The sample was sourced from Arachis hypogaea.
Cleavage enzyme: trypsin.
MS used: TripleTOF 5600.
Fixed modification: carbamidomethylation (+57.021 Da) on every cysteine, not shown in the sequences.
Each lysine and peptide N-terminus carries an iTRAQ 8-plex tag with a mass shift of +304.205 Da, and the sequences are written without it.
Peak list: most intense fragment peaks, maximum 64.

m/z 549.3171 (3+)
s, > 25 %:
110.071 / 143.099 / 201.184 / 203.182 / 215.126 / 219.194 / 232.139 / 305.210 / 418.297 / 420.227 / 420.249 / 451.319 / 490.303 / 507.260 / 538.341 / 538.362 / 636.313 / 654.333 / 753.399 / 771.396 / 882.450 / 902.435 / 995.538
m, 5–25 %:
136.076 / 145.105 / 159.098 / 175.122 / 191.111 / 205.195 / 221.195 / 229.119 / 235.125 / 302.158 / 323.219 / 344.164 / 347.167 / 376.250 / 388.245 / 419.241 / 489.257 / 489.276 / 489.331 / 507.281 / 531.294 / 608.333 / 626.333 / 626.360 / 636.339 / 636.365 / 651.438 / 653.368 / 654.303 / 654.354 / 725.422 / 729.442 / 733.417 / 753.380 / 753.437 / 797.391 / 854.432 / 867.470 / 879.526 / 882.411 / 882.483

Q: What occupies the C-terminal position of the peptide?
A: Lysine (K).

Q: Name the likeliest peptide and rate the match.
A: DSFVELLSK - confident, 99%

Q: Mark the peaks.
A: y1 +K (451.319); y2 +S (538.341); y3 +L (651.438); b2 +DS (507.281); b3 +F (654.333); b4 +V (753.399); b5 +E (882.450); b6 +L (995.538); b2-H2O (489.257); b3-H2O (636.339); a3 (626.333); whole tag (305.210)

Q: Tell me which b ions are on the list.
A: b2, b3, b4, b5 and b6.

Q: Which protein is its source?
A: Acetylornithine deacetylase (Ahy_B05g079769, A0A444ZAW8), residues 14 to 22.